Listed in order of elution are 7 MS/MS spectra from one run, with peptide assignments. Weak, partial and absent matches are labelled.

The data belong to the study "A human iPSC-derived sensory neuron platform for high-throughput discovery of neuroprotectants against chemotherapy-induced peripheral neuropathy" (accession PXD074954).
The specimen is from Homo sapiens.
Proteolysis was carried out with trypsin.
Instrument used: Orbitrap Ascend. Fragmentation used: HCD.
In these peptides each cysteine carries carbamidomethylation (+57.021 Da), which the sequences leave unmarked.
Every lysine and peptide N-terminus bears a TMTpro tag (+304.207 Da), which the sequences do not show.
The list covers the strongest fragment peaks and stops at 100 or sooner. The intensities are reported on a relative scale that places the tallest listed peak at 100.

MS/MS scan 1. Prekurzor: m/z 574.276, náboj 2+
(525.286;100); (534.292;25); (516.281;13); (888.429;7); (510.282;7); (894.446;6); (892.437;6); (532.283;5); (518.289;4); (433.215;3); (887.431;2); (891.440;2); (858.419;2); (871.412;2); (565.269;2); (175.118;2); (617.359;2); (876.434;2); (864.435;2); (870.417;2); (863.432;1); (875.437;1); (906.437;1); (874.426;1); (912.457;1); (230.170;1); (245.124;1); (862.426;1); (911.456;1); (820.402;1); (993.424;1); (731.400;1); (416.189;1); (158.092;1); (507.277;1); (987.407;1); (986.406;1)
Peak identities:
* 175.118 = y1 +R
* 433.215 = y5
* 532.283 = y6 +V
* 158.092 = y1-NH3
* 245.124 = y2-NH3
* 416.189 = y5-NH3
* 518.289 = b3-H3PO4
* 617.359 = b4-H3PO4
* 731.400 = b6-H3PO4
* 875.437 = b8-H3PO4
* 525.286 = precursor-H3PO4++
* 565.269 = precursor-H2O++
Leading candidate: GSS(ph)VGGGSR, probability 65%; else GS(ph)SVGGGSR, probability 30%
Same sequence; the site is what is uncertain.
Species: Homo sapiens
Neutral mass: 1146.537 Da

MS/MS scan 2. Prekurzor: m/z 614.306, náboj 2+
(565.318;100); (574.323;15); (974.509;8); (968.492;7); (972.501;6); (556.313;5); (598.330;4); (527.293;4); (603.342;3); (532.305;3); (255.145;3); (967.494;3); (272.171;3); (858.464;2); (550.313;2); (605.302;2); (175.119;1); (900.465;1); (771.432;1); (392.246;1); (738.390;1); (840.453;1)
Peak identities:
* 175.119 = y1 +R
* 272.171 = y2 +P
* 527.293 = y5 +PAS
* 598.330 = y6 +A
* 392.246 = b1 +S
* 255.145 = y2-NH3
* 738.390 = y8-H3PO4
* 532.305 = b3-H3PO4
* 603.342 = b4-H3PO4
* 771.432 = b6-H3PO4
* 858.464 = b7-H3PO4
* 565.318 = precursor-H3PO4++
* 605.302 = precursor-H2O++
Leading candidate: SAS(ph)APASPR, probability 98%
Elemental formula: C42[13C]7H84N13[15N]2O19P
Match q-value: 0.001
Species: Homo sapiens
Neutral mass: 1226.597 Da

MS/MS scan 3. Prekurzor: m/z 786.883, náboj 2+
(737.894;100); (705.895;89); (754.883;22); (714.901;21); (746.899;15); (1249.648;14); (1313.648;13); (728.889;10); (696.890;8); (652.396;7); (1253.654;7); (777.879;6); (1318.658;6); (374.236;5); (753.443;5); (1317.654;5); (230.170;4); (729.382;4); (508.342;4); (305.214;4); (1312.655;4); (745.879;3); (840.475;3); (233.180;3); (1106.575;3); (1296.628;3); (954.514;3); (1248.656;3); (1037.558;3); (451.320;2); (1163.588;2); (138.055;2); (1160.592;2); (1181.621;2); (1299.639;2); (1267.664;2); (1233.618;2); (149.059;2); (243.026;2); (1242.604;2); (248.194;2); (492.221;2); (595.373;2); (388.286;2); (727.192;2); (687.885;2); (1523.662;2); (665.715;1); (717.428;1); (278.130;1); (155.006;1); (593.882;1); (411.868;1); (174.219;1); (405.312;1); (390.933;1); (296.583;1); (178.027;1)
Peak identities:
* 451.320 = y1 +K
* 508.342 = y2 +G
* 595.373 = y3 +S
* 652.396 = y4 +G
* 753.443 = y5 +T
* 840.475 = y6 +S
* 954.514 = y7 +N
* 1037.558 = y8-CH4SO
* 737.894 = precursor-H3PO4++
* 754.883 = precursor-CH4SO++
* 777.879 = precursor-H2O++
* 305.214 = tag ion
Leading candidate: S(ph)M(ox)NSTGSGK, probability 99%
Elemental formula: C48[13C]14H108N13[15N]4O25PS
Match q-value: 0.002
Species: Homo sapiens
Neutral mass: 1571.751 Da

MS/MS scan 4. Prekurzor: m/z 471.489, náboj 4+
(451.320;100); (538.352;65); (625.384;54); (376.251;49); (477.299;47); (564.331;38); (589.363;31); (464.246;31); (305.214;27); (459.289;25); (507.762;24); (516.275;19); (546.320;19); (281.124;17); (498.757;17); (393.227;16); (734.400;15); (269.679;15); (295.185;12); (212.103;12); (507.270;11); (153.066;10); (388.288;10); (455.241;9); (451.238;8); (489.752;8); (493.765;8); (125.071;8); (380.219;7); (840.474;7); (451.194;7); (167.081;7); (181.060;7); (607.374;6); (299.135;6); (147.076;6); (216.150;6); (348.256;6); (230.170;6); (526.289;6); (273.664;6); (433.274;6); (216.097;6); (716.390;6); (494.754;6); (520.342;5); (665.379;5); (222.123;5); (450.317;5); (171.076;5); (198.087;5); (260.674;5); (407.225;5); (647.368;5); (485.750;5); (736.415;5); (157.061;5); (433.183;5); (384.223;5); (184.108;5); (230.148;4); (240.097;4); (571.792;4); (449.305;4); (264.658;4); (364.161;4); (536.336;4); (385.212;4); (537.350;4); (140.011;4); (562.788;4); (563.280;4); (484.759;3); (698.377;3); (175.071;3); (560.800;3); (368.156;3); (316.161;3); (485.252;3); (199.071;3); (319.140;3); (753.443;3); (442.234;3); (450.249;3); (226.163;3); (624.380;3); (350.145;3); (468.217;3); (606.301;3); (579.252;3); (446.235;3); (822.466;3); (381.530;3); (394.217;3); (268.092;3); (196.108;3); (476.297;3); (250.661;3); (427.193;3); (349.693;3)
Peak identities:
* 451.320 = y1 +K
* 226.163 = y1++
* 538.352 = y2 +S
* 269.679 = y2++
* 625.384 = y3 +S
* 753.443 = y4 +Q
* 840.474 = y5 +S
* 526.289 = y7++ +PN
* 376.251 = b1 +A
* 477.299 = b2 +T
* 564.331 = b3 +S
* 665.379 = b4 +T
* 520.342 = y2-H2O
* 260.674 = y2-H2O++
* 607.374 = y3-H2O
* 736.415 = y4-NH3
* 822.466 = y5-H2O
* 560.800 = y8-H3PO4++
* 459.289 = b2-H2O
* 546.320 = b3-H2O
* 647.368 = b4-H2O
* 734.400 = b5-H3PO4
* 348.256 = a1
* 449.305 = a2
* 536.336 = a3
* 147.076 = int SS-CO
* 157.061 = int SS-H2O
* 175.071 = int SS
* 184.108 = int PN-CO
* 198.087 = int SQ-H2O
* 212.103 = int PN
* 216.097 = int SQ
* 281.124 = int PNS-H2O
* 299.135 = int PNS
* 427.193 = int PNSQ
* 305.214 = tag ion
Leading candidate: ATSTS(ph)PNSQSSK, probability 98%
Elemental formula: C62[13C]14H130N17[15N]4O31P
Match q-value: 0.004
Species: Homo sapiens
Neutral mass: 1881.927 Da

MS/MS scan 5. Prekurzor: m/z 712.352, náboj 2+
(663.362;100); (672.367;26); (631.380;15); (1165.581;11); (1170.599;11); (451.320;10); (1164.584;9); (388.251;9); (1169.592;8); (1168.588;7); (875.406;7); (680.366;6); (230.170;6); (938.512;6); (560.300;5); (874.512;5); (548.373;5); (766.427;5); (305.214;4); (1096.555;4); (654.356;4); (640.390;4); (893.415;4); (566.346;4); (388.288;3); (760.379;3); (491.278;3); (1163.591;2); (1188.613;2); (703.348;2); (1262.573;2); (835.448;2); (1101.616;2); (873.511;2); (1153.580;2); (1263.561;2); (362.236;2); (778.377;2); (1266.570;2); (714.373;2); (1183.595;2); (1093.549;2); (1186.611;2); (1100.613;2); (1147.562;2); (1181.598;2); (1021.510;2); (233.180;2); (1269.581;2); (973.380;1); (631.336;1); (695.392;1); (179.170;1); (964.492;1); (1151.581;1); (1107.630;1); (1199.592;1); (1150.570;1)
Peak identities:
* 451.320 = y1 +K
* 566.346 = y2 +D
* 695.392 = y3 +E
* 766.427 = y4 +A
* 362.236 = b1 +G
* 491.278 = b2 +E
* 973.380 = b6
* 835.448 = y5-H3PO4
* 964.492 = y6-H3PO4
* 560.300 = b3-H3PO4
* 631.336 = b4-H3PO4
* 760.379 = b5-H3PO4
* 875.406 = b6-H3PO4
* 663.362 = precursor-H3PO4++
* 703.348 = precursor-H2O++
* 305.214 = tag ion
Leading candidate: GES(ph)AEDK, probability 99%
Elemental formula: C44[13C]14H97N10[15N]4O24P
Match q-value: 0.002
Species: Homo sapiens
Neutral mass: 1422.689 Da

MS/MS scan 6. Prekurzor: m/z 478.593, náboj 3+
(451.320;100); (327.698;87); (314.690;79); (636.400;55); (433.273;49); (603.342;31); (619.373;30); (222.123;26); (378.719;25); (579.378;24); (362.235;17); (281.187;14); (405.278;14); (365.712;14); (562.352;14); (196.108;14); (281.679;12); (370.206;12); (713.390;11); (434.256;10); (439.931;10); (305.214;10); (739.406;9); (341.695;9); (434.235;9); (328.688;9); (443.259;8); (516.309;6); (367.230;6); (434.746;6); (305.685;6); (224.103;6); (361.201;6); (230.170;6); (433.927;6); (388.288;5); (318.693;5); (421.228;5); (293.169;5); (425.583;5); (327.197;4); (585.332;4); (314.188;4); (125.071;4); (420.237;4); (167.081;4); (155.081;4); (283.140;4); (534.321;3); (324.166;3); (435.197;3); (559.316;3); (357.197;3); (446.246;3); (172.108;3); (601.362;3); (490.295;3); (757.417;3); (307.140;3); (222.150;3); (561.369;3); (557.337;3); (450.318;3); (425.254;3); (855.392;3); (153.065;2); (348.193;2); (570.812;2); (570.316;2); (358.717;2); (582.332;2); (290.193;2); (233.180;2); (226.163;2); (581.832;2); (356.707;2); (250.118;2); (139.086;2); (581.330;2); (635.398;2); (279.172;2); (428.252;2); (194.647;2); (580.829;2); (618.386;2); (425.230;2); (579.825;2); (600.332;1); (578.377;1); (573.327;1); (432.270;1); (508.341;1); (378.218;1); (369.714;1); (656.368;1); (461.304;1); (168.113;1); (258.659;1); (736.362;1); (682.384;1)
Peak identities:
* 451.320 = y1 +K
* 226.163 = y1++
* 579.378 = y2 +Q
* 290.193 = y2++
* 636.400 = y3 +G
* 367.230 = y4++ +P
* 362.235 = b1 +G
* 433.273 = b2 +A
* 534.321 = b3 +T
* 855.392 = b6 +S(ph)PG
* 561.369 = y2-H2O
* 562.352 = y2-NH3
* 281.679 = y2-NH3++
* 618.386 = y3-H2O
* 619.373 = y3-NH3
* 358.717 = y4-NH3++
* 516.309 = b3-H2O
* 603.342 = b4-H3PO4
* 757.417 = b6-H3PO4
* 405.278 = a2
* 155.081 = int PG
* 283.140 = int PGQ
* 305.214 = tag ion
Leading candidate: GATS(ph)PGQK, probability 95%; else GAT(ph)SPGQK, probability 5%
Same sequence; the site is what is uncertain.
Elemental formula: C46[13C]14H103N12[15N]4O21P
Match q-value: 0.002
Species: Homo sapiens
Neutral mass: 1432.757 Da

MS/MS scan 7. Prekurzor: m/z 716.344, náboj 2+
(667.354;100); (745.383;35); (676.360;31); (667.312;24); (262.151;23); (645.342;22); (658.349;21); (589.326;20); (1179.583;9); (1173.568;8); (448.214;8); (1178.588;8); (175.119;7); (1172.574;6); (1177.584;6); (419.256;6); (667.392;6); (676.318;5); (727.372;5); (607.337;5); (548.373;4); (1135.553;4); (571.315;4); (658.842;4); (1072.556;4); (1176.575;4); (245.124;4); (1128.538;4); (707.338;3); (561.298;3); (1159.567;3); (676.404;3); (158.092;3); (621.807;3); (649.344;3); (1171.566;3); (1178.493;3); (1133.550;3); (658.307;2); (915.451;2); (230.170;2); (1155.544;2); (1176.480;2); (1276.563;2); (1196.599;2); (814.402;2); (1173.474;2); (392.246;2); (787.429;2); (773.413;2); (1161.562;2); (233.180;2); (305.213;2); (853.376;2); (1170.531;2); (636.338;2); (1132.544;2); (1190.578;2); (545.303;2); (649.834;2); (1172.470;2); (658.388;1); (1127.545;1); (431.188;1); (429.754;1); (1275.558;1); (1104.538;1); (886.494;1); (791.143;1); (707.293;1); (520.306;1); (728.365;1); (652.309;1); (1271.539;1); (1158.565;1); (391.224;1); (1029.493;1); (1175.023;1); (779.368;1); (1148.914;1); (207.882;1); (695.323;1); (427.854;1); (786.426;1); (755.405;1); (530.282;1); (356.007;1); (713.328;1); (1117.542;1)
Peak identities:
* 175.119 = y1 +R
* 262.151 = y2 +S
* 448.214 = y4 +GE
* 561.298 = y5 +L
* 745.383 = y7 +PS
* 419.256 = b1 +N
* 520.306 = b2 +T
* 1170.531 = b8
* 158.092 = y1-NH3
* 245.124 = y2-NH3
* 431.188 = y4-NH3
* 727.372 = y7-H2O
* 814.402 = y8-H3PO4
* 915.451 = y9-H3PO4
* 589.326 = b3-H3PO4
* 773.413 = b5-H3PO4
* 853.376 = b5-H2O
* 886.494 = b6-H3PO4
* 1072.556 = b8-H3PO4
* 667.354 = precursor-H3PO4++
* 707.338 = precursor-H2O++
* 305.213 = tag ion
Leading candidate: NTS(ph)PSLGESR, probability 98%
Elemental formula: C49[13C]7H96N15[15N]2O24P
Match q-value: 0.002
Species: Homo sapiens
Neutral mass: 1430.673 Da